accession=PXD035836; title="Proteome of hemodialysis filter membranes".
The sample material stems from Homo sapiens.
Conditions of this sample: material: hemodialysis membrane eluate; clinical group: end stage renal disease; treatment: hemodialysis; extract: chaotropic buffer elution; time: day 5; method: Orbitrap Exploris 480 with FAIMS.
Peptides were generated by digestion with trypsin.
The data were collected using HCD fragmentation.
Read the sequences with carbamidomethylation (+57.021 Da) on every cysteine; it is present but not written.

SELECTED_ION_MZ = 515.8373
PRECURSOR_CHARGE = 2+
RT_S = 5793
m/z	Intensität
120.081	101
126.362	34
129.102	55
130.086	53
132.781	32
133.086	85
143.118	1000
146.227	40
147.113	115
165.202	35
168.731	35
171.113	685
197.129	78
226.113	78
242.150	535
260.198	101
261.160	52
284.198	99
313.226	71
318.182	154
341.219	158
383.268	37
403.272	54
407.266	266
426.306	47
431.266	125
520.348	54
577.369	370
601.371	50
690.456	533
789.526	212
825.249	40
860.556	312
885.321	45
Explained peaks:
* 120.081 = imm(F)
* 129.102 = y1-H2O
* 130.086 = y1-NH3
* 143.118 = a2
* 147.113 = y1
* 171.113 = b2
* 242.150 = b3
* 260.198 = y2
* 261.160 = int IF
* 284.198 = int LAV
* 313.226 = a4
* 318.182 = int GIF
* 341.219 = b4
* 383.268 = int VLGI
* 407.266 = y3
* 431.266 = int LGIF
* 520.348 = y4
* 577.369 = y5
* 690.456 = y6
* 789.526 = y7
* 860.556 = y8
Candidate sequences: {"GLAVLGIFLK": "80%", "GIAVIGIFLK": "20%"}
Leucine and isoleucine cannot be told apart here.